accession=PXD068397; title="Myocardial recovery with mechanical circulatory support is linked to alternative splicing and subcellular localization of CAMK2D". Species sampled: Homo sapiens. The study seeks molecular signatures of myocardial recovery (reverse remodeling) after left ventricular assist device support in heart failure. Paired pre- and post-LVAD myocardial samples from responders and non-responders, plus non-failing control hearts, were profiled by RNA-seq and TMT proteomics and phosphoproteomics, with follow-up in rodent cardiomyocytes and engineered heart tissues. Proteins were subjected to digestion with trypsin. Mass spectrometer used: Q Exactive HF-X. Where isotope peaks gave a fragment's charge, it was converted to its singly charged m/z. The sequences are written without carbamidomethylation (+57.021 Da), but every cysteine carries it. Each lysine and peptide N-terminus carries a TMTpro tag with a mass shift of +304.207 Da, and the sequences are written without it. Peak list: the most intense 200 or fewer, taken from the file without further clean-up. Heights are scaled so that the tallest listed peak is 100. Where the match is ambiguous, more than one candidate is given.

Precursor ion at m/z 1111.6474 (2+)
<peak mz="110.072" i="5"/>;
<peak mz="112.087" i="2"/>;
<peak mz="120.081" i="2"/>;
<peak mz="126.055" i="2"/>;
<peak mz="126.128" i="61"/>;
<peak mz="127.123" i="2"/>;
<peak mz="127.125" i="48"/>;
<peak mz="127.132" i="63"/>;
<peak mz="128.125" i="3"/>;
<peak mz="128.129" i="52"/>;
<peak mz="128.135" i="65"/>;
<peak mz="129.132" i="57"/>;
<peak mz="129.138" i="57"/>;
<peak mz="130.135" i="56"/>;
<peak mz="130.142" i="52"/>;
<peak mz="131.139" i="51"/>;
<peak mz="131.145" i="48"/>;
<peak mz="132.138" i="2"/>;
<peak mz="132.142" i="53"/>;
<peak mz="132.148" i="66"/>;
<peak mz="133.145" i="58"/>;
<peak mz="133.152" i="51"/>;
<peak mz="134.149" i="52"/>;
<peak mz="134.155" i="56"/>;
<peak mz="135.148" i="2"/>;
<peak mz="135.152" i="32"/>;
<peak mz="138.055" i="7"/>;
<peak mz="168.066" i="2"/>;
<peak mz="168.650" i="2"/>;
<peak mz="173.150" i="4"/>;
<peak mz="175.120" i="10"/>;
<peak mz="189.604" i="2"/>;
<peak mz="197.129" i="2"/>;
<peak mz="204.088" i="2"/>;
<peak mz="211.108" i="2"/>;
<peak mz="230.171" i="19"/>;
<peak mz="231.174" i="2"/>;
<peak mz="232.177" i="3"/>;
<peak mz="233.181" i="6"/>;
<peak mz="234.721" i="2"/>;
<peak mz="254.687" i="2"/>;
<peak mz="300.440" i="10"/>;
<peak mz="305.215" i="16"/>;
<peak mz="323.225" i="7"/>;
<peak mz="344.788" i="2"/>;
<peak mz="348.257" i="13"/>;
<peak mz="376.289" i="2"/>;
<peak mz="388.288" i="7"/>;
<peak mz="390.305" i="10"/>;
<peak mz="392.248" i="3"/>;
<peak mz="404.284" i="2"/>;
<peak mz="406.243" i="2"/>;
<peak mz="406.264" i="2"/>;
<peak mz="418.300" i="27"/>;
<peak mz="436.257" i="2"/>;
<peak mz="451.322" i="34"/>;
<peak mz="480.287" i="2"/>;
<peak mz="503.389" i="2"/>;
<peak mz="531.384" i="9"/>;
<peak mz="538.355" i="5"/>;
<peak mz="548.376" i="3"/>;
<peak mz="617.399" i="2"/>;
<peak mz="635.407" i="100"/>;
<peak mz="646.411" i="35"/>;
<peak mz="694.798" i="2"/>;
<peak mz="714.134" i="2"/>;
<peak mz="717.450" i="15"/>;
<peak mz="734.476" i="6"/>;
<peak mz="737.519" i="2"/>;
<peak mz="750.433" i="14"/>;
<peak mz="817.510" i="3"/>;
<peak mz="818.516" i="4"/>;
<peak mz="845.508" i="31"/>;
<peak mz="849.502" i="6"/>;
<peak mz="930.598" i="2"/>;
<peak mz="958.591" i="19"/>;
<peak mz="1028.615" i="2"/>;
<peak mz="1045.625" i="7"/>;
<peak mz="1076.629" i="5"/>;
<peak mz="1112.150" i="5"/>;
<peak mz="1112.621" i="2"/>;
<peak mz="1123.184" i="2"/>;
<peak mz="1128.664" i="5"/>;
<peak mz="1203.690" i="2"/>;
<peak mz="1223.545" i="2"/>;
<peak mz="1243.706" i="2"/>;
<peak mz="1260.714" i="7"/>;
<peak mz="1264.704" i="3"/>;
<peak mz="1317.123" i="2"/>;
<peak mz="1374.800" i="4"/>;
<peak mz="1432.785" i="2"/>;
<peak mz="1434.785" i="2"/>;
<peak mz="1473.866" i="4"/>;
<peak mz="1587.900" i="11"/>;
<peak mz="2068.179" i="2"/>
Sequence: LLDAQLSTGGIVDPSK, 99%
Elemental formula: C86[13C]14H170N20[15N]4O31
Bond coverage: 15 of 15
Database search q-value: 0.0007
Protein: Plectin (PLEC, Q15149)
Location: 3270-3285
Observed mass: 2221.280 Da
Order not fixed by the main ion series: none
Peak assignments: 451.322: y1; 538.355: y2; 635.407: y3; 750.433: y4; 849.502: y5; 1076.629: y8; 1264.704: y10; 418.300: b1; 531.384: b2; 646.411: b3; 717.450: b4; 845.508: b5; 958.591: b6; 1045.625: b7; 1203.690: b9; 1260.714: b10; 1587.900: b13; 617.399: y3-H2O; 1128.664: b8-H2O; 390.305: a1; 503.389: a2; 817.510: a5; 930.598: a6; 305.215: intact tag; 126.128: reporter; 127.123: reporter; 127.125: reporter; 127.132: reporter; 128.125: reporter; 128.129: reporter; 128.135: reporter; 129.132: reporter; 129.138: reporter; 130.135: reporter; 130.142: reporter; 131.139: reporter; 131.145: reporter; 132.138: reporter; 132.142: reporter; 132.148: reporter; 133.145: reporter; 133.152: reporter; 134.149: reporter; 134.155: reporter; 135.148: reporter; 135.152: reporter